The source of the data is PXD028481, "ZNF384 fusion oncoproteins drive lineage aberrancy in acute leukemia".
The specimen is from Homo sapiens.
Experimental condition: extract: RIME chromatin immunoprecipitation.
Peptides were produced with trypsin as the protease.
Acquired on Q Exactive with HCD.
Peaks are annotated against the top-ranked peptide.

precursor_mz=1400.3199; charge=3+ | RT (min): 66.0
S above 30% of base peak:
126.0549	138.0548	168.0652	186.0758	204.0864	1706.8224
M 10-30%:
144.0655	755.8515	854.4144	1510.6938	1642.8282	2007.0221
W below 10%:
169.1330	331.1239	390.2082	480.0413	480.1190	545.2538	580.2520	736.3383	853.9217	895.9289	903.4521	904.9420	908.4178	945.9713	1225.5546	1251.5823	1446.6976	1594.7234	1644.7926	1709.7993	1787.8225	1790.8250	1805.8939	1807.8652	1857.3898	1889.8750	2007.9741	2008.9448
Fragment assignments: no assignments
Possible sequences: no confident match